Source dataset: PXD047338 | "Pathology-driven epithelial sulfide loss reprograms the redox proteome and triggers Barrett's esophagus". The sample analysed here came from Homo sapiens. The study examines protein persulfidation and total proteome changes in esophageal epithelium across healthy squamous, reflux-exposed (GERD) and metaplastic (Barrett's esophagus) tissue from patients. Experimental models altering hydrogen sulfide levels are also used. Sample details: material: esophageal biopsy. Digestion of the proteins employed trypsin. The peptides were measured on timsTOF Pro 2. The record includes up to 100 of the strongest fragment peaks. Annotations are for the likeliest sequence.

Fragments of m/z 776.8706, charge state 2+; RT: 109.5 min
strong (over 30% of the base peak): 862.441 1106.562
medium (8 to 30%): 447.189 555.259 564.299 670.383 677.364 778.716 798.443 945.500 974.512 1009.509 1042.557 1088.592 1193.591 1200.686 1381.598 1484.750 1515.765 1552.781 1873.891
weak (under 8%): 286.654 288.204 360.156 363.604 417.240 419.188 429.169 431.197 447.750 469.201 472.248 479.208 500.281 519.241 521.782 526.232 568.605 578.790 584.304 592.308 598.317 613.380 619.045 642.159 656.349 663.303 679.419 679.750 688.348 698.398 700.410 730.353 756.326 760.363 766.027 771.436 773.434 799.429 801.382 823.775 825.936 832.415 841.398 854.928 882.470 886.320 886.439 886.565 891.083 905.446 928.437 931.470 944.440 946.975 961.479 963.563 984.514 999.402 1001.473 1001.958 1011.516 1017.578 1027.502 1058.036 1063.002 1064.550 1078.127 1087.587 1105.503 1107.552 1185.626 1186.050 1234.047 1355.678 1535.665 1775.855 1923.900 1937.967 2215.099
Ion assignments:
288.204: y2+
417.240: y3+
677.364: y5+
862.441: y7+
1009.509: y8+
1106.562: y9+
1193.591: y10+
360.156: b3+
447.189: b4+
500.281: y4-CH4SO+
798.443: y7-CH4SO+
1042.557: y9-CH4SO+
429.169: b4-H2O+
526.232: b5-H2O+
419.188: a4+
Top candidate: (-17.03)-QTFSPFGQIM(+15.99)EIR
How sure: secure
Alternatives: nothing close
Elemental formula: C70H105N17O21S | Precursor mass error: -8.1 ppm | Intensity explained: 39% | Backbone bonds with an ion: 7 of 12 | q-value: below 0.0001 | Stretches of unproven order: Q1-F3, G7-Q8, I9-M10, I12-R13